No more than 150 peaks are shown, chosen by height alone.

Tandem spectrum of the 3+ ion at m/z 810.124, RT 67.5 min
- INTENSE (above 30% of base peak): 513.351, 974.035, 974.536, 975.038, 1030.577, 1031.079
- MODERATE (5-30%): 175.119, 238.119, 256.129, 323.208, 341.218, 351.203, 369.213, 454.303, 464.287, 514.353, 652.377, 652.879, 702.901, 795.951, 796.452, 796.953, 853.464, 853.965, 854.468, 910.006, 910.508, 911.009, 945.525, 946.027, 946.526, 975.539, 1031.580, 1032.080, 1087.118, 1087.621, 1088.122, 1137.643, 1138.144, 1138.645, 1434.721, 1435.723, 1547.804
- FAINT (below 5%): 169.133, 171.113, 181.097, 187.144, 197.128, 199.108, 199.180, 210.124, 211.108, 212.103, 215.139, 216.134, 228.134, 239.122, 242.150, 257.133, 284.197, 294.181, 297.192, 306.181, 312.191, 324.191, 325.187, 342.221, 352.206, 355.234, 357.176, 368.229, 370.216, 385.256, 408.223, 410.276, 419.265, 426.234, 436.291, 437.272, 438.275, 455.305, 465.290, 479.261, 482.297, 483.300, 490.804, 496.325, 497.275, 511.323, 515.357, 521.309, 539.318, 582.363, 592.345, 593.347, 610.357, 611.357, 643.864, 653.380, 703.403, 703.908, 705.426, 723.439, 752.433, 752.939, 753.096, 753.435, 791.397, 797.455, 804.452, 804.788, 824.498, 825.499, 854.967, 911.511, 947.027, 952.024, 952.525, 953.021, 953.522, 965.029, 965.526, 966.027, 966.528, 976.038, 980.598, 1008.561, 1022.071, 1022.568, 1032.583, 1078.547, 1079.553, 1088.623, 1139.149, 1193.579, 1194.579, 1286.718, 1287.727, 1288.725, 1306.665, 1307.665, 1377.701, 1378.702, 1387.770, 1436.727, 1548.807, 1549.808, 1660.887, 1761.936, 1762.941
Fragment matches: 175.119 (y1), 385.256 (y3), 513.351 (y4), 824.498 (y7), 980.598 (y8), 490.804 (y8 2+), 652.377 (y11 2+), 702.901 (y12 2+), 752.433 (y13 2+), 795.951 (y14 2+), 853.464 (y15 2+), 910.006 (y16 2+), 945.525 (y17 2+), 974.035 (y18 2+), 1030.577 (y19 2+), 1087.118 (y20 2+), 1137.643 (y21 2+), 256.129 (b3), 369.213 (b4), 482.297 (b5), 539.318 (b6), 610.357 (b7), 723.439 (b8), 368.229 (y3-NH3), 496.325 (y4-NH3), 306.181 (y5-NH3 2+), 1286.718 (y11-NH3), 643.864 (y11-NH3 2+), 1387.770 (y12-NH3), 965.029 (y18-H2O 2+), 965.526 (y18-NH3 2+), 1022.071 (y19-NH3 2+), 238.119 (b3-H2O), 351.203 (b4-H2O), 464.287 (b5-H2O), 521.309 (b6-H2O), 592.345 (b7-H2O), 705.426 (b8-H2O), 228.134 (a3), 341.218 (a4), 454.303 (a5), 511.323 (a6), 582.363 (a7), 804.452 (p-NH3 3+), 169.133 (int PV-CO), 171.113 (int IG), 181.097 (int PT-H2O), 187.144 (int TL-CO), 197.128 (int PV), 199.108 (int PT), 215.139 (int TL), 242.150 (int IGA), 284.197 (int LIG), 294.181 (int PTL-H2O), 312.191 (int PTL), 355.234 (int LIGA), 357.176 (int GALD), 239.122 (b3-H2O iso1), 257.133 (b3 iso1), 342.221 (a4 iso1), 352.206 (b4-H2O iso1), 370.216 (b4 iso1), 455.305 (a5 iso1), 465.290 (b5-H2O iso1), 483.300 (b5 iso1), 514.353 (y4 iso1), 515.357 (y4 iso2), 593.347 (b7-H2O iso1), 611.357 (b7 iso1), 652.879 (y11 2+ iso1), 653.380 (y11 2+ iso2), 703.403 (y12 2+ iso1), 703.908 (y12 2+ iso2), 752.939 (y13 2+ iso1), 753.435 (y13 2+ iso2), 796.452 (y14 2+ iso1), 796.953 (y14 2+ iso2), 797.455 (y14 2+ iso3), 804.788 (p-NH3 3+ iso1), 825.499 (y7 iso1), 853.965 (y15 2+ iso1), 854.468 (y15 2+ iso2), 854.967 (y15 2+ iso3), 910.508 (y16 2+ iso1), 911.009 (y16 2+ iso2), 911.511 (y16 2+ iso3), 946.027 (y17 2+ iso1), 946.526 (y17 2+ iso2), 947.027 (y17 2+ iso3), 966.027 (y18-NH3 2+ iso1), 966.528 (y18-NH3 2+ iso2), 974.536 (y18 2+ iso1), 975.038 (y18 2+ iso2), 975.539 (y18 2+ iso3), 1022.568 (y19-NH3 2+ iso1), 1031.079 (y19 2+ iso1), 1031.580 (y19 2+ iso2), 1032.080 (y19 2+ iso3), 1087.621 (y20 2+ iso1), 1088.122 (y20 2+ iso2), 1088.623 (y20 2+ iso3), 1138.144 (y21 2+ iso1), 1138.645 (y21 2+ iso2), 1139.149 (y21 2+ iso3), 1287.727 (y11-NH3 iso1), 1288.725 (y11-NH3 iso2)
Putative peptide: GPTLIGALDSVTPPERPVDKPLR
Estimated probability: 0.99
Chemical formula: C108H182N30O33
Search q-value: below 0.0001
Neutral mass: 2427.350 Da
Order taken from the database: G1-P2, P13-E15, P17-D19, P21-L22

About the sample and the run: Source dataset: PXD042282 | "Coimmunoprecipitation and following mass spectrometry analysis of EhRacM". Sampled organism(s): Entamoeba histolytica HM-1:IMSS. Sample details: strain: HM-1:IMSS; material: trophozoites; genotype: HA-EhRacM overexpression; treatment: DSP crosslinking; medium: BIS medium; extract: anti-HA co-immunoprecipitation eluate. Protein cleavage by trypsin. The peptides were measured on Orbitrap Fusion Lumos.